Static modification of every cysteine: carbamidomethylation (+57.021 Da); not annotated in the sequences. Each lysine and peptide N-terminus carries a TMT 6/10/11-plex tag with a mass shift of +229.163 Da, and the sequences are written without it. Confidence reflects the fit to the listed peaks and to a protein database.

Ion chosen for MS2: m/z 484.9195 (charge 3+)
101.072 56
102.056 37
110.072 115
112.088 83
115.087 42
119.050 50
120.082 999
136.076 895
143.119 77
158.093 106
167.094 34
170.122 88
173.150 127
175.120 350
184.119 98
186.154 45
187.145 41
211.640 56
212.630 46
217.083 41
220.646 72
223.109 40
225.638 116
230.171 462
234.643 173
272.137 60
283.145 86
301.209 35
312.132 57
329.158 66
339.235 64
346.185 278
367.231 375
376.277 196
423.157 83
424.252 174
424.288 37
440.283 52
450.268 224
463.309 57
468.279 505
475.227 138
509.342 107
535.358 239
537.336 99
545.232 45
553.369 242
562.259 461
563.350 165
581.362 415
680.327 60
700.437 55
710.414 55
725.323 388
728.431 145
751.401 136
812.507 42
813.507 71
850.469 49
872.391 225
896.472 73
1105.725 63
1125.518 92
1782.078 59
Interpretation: HTLFYSEGNR (almost certain, 99%)
PTMs: only the fixed ones | Bond coverage: 8 of 9 | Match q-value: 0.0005 | Protein match: Succinate dehydrogenase flavoprotein subunit (sdhA, Q0K8F9) | Position in protein: 560-569 | Species: Cupriavidus necator | Neutral mass: 1451.737 Da | Order not shown by the fragments: G8-N9
Peaks accounted for: immonium E 102.056, immonium H 110.072, immonium R-NH3 112.088, immonium F 120.082, immonium Y 136.076, y1-NH3 158.093, y1 175.120, b1 2+ 184.119, int(SE) 217.083, b2-H2O 2+ 225.638, intact tag 230.171, b2 2+ 234.643, y2-NH3 272.137, y3-NH3 329.158, a1 339.235, y3 346.185, b1 367.231, a2 440.283, b2-H2O 450.268, b2 468.279, y4 475.227, y5-NH3 545.232, a3 553.369, y5 562.259, b3-H2O 563.350, b3 581.362, a4 700.437, b4-H2O 710.414, y6 725.323, b4 728.431, y7 872.391

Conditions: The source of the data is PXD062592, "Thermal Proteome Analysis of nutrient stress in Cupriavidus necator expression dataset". Species of origin: Cupriavidus necator H16. Protein cleavage by trypsin. Recorded on Q Exactive. The peak lists were processed by MaxQuant, which moves fragments of known charge to their 1+ m/z.